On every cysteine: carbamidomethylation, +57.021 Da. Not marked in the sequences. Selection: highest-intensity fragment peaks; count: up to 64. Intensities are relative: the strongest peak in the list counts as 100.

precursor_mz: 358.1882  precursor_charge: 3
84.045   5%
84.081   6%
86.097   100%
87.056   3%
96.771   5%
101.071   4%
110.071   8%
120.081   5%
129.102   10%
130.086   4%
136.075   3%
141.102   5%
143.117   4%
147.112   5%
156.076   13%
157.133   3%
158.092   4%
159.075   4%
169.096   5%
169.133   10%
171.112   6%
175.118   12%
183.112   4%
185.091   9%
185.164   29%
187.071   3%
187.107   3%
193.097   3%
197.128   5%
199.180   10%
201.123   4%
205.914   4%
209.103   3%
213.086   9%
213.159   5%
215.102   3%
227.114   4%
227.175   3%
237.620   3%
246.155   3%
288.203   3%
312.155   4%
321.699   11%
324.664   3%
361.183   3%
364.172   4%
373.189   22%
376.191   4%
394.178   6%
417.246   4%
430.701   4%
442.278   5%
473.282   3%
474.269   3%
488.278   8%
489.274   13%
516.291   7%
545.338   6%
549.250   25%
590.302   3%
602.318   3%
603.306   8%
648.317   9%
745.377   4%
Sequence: LVDPVGQHAH
Certainty: 99%
Mods: none | Chemical formula: C47H73N15O14 | Monoisotopic mass: 1071.5461 Da | Precursor mass error: -3.1 ppm | Intensity explained: 59% | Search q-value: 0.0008 | Termini: one end was not made by the enzyme | Order not fixed by the main ion series: L1-V2, G6-Q7
Annotated peaks: 86.10 [immonium L/I], 185.16 [a2], 549.25 [y5], 373.19 [y7²⁺], 156.08 [y1], 169.13 [internal-PV-CO], 213.09 [internal-DP], 185.09 [internal-DP-CO], 648.32 [y6], 110.07 [immonium H], 394.18 [internal-GQHA], 213.16 [b2], 197.13 [internal-PV], 84.05 [immonium Q-NH3], 430.70 [y8²⁺], 227.11 [y2], 745.38 [y7], 364.17 [y3], 101.07 [immonium Q], 312.16 [internal-VDP], 209.10 [y2-H2O], 590.30 [internal-PVGQHA], 215.10 [internal-VD], 324.66 [y6²⁺], 187.11 [internal-VD-CO]

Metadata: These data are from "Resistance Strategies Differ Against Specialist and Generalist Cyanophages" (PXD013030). Recorded for this sample: organism: Synechococcus; treatment: cyanophage infection. Digestion was done with trypsin. Mass spectrometer: Q Exactive. Fragmentation method: HCD.